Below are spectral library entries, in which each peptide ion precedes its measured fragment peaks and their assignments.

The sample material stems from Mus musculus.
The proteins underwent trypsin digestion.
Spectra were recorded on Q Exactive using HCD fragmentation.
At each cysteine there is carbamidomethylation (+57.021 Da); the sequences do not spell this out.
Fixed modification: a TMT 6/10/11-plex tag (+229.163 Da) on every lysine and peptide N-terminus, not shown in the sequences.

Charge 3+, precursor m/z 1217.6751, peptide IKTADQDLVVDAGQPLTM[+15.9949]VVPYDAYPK
136.076 3 imm. Y
155.118 2
167.082 2
183.150 11 internal PL-CO
187.072 3 internal AD
188.160 3
211.145 7 internal PL
214.054 3
230.171 28 cleaved tag
233.129 5
247.111 3 internal M[+15.9949]V
249.091 8 internal TM[+15.9949]
294.182 8 internal PLT-H2O
312.192 8 internal PLT
315.260 3 a1
343.255 3 b1
346.181 2 internal M[+15.9949]VV
348.159 6 internal TM[+15.9949]V
376.151 8 internal PYD
376.276 16 y1
377.219 2
395.230 3
401.284 3 b3^2
436.803 2 b4^2
441.217 5
447.189 5 internal PYDA
447.227 2 internal TM[+15.9949]VV
459.228 11 internal PLTM[+15.9949]
472.327 3
473.329 100 y2
494.319 24 b5^2
530.302 6
540.286 2
558.296 7 internal PLTM[+15.9949]V
558.345 2 b6^2
582.255 4
607.352 2 b7-NH3^2
615.357 3
615.859 61 b7^2
629.369 2
636.392 9 y3
657.365 2 internal PLTM[+15.9949]VV
658.404 3
658.908 3
672.401 29 b8^2
707.431 16 y4
721.936 18 b9^2
771.470 5 b10^2
771.973 5 b10^2+i
822.459 3 y5
828.984 11 b11^2
864.497 3 b12^2
865.004 5 b12^2+i
893.512 4
901.526 3
902.029 3
957.040 4 b14^2
987.625 8 b5
1082.574 18 y7
1181.642 4 y8
1230.714 5 b7
1344.791 2
1442.863 3 b9
1656.953 2 b11
Conf.: almost certain, 99%

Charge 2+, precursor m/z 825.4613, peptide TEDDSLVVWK
110.072 6
120.081 2
136.076 6
159.092 2 imm. W
173.150 6
175.119 8
175.157 2
176.160 9
186.153 7
188.160 11
211.128 2
230.170 100 cleaved tag
230.182 2
230.187 1
247.197 4
248.180 2
271.177 2
276.166 2
287.192 6
288.203 5
303.223 7 a1
313.243 2
331.218 12 b1
376.276 58 y1
432.265 4 a2
460.261 13 b2
475.344 2
478.273 2
488.317 2
489.362 2
503.301 2
559.325 1
562.355 49 y2
575.287 28 b3
617.361 6
618.332 1
656.264 1
661.423 28 y3
672.302 4 b4-H2O
690.315 40 b4
700.297 2
759.336 4 b5-H2O
759.437 2
760.490 9 y4
776.435 2
777.346 19 b5
807.405 1
816.453 2 precursor-H2O^2
845.468 2
862.434 10 a6
872.423 8 b6-H2O
873.579 4 y5
890.430 28 b6
960.609 10 y6
961.504 5 a7
989.499 31 b7
1035.523 2
1075.639 4 y7
1088.573 16 b8
1287.700 1
1288.701 2
1492.784 4
1493.783 4
1494.786 6
Conf.: almost certain, 99%

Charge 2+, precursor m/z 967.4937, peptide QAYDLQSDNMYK
107.533 2
110.072 3
114.736 2
136.076 4 imm. Y
156.123 3
173.150 4
175.119 3
176.160 14
186.153 4
186.568 2
188.160 11
198.731 2
201.124 3
209.104 3
230.171 100 cleaved tag
239.094 2
247.198 16
248.180 3
273.732 2
285.011 3
306.164 2
330.234 36 a1
350.135 3 internal AYD
358.229 58 b1
376.276 33 y1
401.271 11 a2
429.267 35 b2
445.783 3
466.087 2
482.214 2
539.341 28 y2
564.336 5 a3
592.330 13 b3
597.395 3
670.380 9 y3
692.332 2
707.357 73 b4
767.392 3 y4-NH3
784.424 24 y4
820.441 10 b5
837.464 3
899.448 3 y5
939.211 2
948.497 11 b6
958.978 3 precursor-NH3^2
986.482 8 y6
1009.140 3
1114.552 2
1124.631 3
1150.558 5 b8
1188.263 3
1227.621 9 y8
1253.451 3
1264.601 4 b9
1265.595 5 b9+i
Conf.: almost certain, 99%

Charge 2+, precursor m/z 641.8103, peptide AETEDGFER
102.055 5 imm. E
110.072 5
114.092 3
116.071 8
120.081 14 imm. F
142.086 7
144.102 9
146.081 4
156.102 5
158.092 6 y1-NH3
158.118 100
160.097 7
160.133 4
170.118 11
172.133 10
174.112 3
175.119 27 y1
182.118 4
184.133 14
186.076 50
186.113 4
188.128 49
190.071 6
200.128 13
202.144 10
212.128 4
218.139 5
228.160 4
230.139 13
230.170 15 cleaved tag
244.154 11
269.124 4
271.201 5
273.212 5 a1
289.139 3
301.140 3
301.176 3
301.209 8 b1
302.197 5
317.171 14
319.223 3
321.166 10
329.171 16
333.166 5
333.201 4
345.165 8
347.217 5
349.161 3
359.181 3
373.197 17
375.248 15
376.276 3
377.192 16
430.250 8 b2
488.257 3
508.252 29 y4
544.320 5
564.312 3
660.338 4 b4
775.366 11 b5
832.388 9 b6
951.465 3
1125.487 4
1126.488 4
Conf.: almost certain, 99%

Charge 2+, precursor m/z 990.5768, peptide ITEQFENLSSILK
100.104 1
110.072 2
120.081 5 imm. F
136.076 2
173.150 3
175.119 3
175.157 3
176.160 4
185.100 1
186.097 3
186.153 3
187.107 1
188.111 3
188.160 10
189.107 3
202.092 2
203.102 3
228.135 2 internal NL
229.167 1
230.170 100 cleaved tag
244.092 2 internal EN
289.162 6
313.245 1
315.260 21 a1
331.253 1
343.255 26 b1
376.276 40 y1
400.276 6
400.313 1
404.190 1
426.292 1 b2-H2O
430.287 1
444.303 11 b2
473.329 4
489.360 22 y2
545.350 5 a3
555.335 1 b3-H2O
573.345 18 b3
590.371 5
602.445 5 y3
602.824 1
603.326 2
658.396 2
673.409 4 a4
689.476 8 y4
701.403 17 b4
758.504 2 y5-H2O
776.509 11 y5
820.476 3 a5
831.395 1
848.473 9 b5
889.593 3 y6
977.518 7 b6
982.070 4 precursor-NH3^2
1003.632 4 y7
1091.558 7 b7
1132.678 3 y8
1204.639 4 b8
1279.752 1 y9
1292.683 1
1360.678 2
1474.768 3 b11-NH3
1823.001 3
1826.015 3
Conf.: almost certain, 99%

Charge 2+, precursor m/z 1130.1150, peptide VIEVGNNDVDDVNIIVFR
112.087 2 imm. R-NH3
116.071 2
120.081 9 imm. F
136.076 5
158.092 4 y1-NH3
173.150 3
175.119 14 y1
175.156 3
176.160 4
186.153 5
187.108 3 internal DV-CO
188.160 8
190.098 5
197.128 2
200.140 4 internal NI-CO
214.119 4 internal VN
215.103 2 internal DV
219.149 2
228.134 2 internal NI
229.167 2
230.170 100 cleaved tag
301.244 39 a1
305.161 5 y2-NH3
322.188 6 y2
327.203 3 internal VNI
328.255 4
329.146 3 internal NDV
329.239 62 b1
330.129 3 internal DVD
341.218 2 internal NII
343.255 2
376.276 9
404.230 2 y3-NH3
414.327 7 a2
421.256 6 y3
442.229 2 internal DVNI
442.323 32 b2
489.360 3
534.341 4 y4
543.371 12 a3
571.365 61 b3
642.440 4 a4
647.424 2 y5
657.450 9
670.434 15 b4
727.453 4 b5
734.430 5
761.466 3 y6
841.501 4 b6
847.513 2
860.536 23 y7
955.537 3 b7
957.551 2 y8-H2O
975.563 14 y8
1070.568 5 b8
1090.587 3 y9
1122.102 2
1189.658 7 y10
1285.670 2
1399.687 3 b11
1400.693 3 b11+i
1589.796 3 y14
1590.792 5 y14+i
1689.860 2
Conf.: almost certain, 99%